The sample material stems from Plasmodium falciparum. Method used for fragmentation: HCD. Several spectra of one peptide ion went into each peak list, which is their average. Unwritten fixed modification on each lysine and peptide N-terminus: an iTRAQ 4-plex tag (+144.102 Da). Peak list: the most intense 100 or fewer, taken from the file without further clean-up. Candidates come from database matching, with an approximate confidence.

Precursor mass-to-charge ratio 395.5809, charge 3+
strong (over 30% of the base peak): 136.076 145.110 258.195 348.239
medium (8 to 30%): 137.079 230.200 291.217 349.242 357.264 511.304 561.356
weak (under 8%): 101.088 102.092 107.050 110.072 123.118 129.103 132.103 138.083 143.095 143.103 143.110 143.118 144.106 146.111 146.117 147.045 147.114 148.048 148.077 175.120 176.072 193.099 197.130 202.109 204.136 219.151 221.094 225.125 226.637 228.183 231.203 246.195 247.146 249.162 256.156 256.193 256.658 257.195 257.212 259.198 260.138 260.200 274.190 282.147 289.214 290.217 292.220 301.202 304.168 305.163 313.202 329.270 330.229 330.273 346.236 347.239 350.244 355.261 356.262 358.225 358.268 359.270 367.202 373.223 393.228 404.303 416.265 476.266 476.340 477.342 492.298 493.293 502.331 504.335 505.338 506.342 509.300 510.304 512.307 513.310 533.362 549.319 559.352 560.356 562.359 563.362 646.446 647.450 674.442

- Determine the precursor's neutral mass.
  Multiplying (m/z − 1.00728) by 3 gives a neutral mass of 1183.721 Da.

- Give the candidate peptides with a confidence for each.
  IVFGLYGK
Reliability: 0.99

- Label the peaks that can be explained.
  m/z 136.076: imm. Y
m/z 137.079: imm. Y isotope
m/z 138.083: imm. Y 2nd isotope
m/z 145.110: whole tag
m/z 146.111: whole tag isotope
m/z 147.114: whole tag 2nd isotope
m/z 193.099: internal-YG-28
m/z 219.151: internal-VF-28
m/z 221.094: internal-YG
m/z 230.200: a1
m/z 231.203: a1 isotope
m/z 247.146: internal-VF
m/z 256.156: y3^2+
m/z 256.658: y3^2+ isotope
m/z 258.195: b1
m/z 259.198: b1 isotope
m/z 260.200: b1 2nd isotope
m/z 274.190: y1-17
m/z 291.217: y1
m/z 292.220: y1 isotope
m/z 304.168: internal-VFG
m/z 329.270: a2
m/z 330.229: y2-18
m/z 330.273: a2 isotope
m/z 348.239: y2
m/z 349.242: y2 isotope
m/z 350.244: y2 2nd isotope
m/z 357.264: b2
m/z 358.268: b2 isotope
m/z 359.270: b2 2nd isotope
m/z 476.340: a3
m/z 477.342: a3 isotope
m/z 493.293: y3-18
m/z 504.335: b3
m/z 505.338: b3 isotope
m/z 506.342: b3 2nd isotope
m/z 511.304: y3
m/z 512.307: y3 isotope
m/z 513.310: y3 2nd isotope
m/z 533.362: a4
m/z 561.356: b4
m/z 562.359: b4 isotope
m/z 563.362: b4 2nd isotope
m/z 646.446: a5
m/z 647.450: a5 isotope
m/z 674.442: b5

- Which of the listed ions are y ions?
  y1, y2 and y3.

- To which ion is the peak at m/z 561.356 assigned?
  m/z 561.356, ion b4, the first 4 residues (IVFG), charge 1+.